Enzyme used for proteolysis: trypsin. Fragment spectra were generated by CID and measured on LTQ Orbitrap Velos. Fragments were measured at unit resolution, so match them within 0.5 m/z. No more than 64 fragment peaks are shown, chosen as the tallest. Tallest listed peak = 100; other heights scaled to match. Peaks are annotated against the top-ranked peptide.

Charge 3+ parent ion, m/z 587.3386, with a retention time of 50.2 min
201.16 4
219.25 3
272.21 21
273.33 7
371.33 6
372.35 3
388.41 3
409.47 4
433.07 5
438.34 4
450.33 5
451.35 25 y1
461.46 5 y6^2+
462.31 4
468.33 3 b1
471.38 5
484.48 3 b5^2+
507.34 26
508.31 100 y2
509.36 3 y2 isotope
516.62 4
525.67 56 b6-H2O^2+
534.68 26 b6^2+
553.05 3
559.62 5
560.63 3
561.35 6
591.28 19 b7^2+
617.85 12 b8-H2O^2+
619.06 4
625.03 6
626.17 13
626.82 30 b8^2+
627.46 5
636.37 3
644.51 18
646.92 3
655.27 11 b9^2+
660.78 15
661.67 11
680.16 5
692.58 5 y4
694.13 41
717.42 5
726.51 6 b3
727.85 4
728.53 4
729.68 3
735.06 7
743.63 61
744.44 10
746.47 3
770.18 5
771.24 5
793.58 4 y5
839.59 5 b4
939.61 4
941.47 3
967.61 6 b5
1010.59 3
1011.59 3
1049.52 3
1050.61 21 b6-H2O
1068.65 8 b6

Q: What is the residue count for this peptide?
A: The peptide has 10 residues.

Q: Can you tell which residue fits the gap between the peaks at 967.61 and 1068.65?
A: Observed 101.04, residue mass 101.05, matched to threonine (T).

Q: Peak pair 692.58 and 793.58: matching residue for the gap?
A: The distance between the peaks is 101.00, which fits the residue mass of threonine (T), 101.05.

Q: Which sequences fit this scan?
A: (itraq8)-YEELQTLAGK(itraq8)
Estimated confidence: 99%